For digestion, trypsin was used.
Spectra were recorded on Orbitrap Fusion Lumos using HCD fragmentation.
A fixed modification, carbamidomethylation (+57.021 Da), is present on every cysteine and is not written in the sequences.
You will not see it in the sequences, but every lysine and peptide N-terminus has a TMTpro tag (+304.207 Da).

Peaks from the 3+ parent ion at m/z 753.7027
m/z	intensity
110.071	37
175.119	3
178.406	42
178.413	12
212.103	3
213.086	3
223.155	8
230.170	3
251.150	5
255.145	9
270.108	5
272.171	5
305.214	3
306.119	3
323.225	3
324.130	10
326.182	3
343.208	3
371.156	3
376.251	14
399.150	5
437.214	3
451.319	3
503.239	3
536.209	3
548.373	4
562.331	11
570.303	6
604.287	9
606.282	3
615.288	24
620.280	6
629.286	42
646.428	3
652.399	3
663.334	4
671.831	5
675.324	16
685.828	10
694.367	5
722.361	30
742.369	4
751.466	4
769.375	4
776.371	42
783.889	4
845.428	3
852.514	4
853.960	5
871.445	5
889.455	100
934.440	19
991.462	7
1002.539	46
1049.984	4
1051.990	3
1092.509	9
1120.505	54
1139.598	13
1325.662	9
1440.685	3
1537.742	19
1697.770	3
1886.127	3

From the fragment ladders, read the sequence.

With a charge of 3+, the precursor at m/z 753.7027 amounts to 2258.086 Da as a neutral molecule.

y series, C-terminal end first, starting from the mass of water plus a proton (19.018):
y1 175.119: +156.101 = R
y2 272.171: +97.052 = P
y3 343.208: +71.037 = A
y4 503.239: +160.031 = C(+57.02)
y5 604.287: +101.048 = T
y6 675.324: +71.037 = A
y7 776.371: +101.047 = T
y8 889.455: +113.084 = L/I
y9 1002.539: +113.084 = L/I
y10 1139.598: +137.059 = H
y? 1325.662: +186.064 = possibly W, or A + D, or E + G
y? 1440.685: +115.023 = D
y? 1537.742: +97.057 = P
y? 1697.770: +160.028 = C(+57.02)
Interval from the last y ion to the full peptide (MH+): 561.32 = possibly A + W, or E + Q, after taking off the terminal +304.21

b ions in order from the N-terminus, measured from a proton (1.007):
b1 376.251: +375.244 = A with the terminal +304.21
b2 562.331: +186.080 = W
b3 722.361: +160.030 = C(+57.02)
b5 934.440: +212.079 = possibly D + P
b6 991.462: +57.022 = G
b7 1120.505: +129.043 = E

The spectrum is assigned to AWCPDGEHILTATCAPR, calculated mass 2258.090 Da. Note that the steps do not separate L from I.

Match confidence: 0.99
Ion assignments: Imm-H (110.071) | y1 (175.119) | PD internal (213.086) | HI-CO internal (223.155) | HI internal (251.150) | y2-NH3 (255.145) | PDG internal (270.108) | y2 (272.171) | tag ion (305.214) | GEH-H2O internal (306.119) | GEH internal (324.130) | y3-NH3 (326.182) | y3 (343.208) | b1 (376.251) | PDGE internal (399.150) | GEHI internal (437.214) | y4 (503.239) | PDGEH internal (536.209) | b2 (562.331) | y10²⁺ (570.303) | y5 (604.287) | b8-H2O²⁺ (620.280) | b8²⁺ (629.286) | y12²⁺ (663.334) | y6 (675.324) | b9²⁺ (685.828) | a3 (694.367) | b3 (722.361) | b10²⁺ (742.369) | y14²⁺ (769.375) | y7 (776.371) | b11-H2O²⁺ (783.889) | y8-H2O (871.445) | y8 (889.455) | b5 (934.440) | b6 (991.462) | y9 (1002.539) | a7 (1092.509) | b7 (1120.505) | y10 (1139.598) | y12 (1325.662) | y13 (1440.685) | y14 (1537.742) | y15 (1697.770)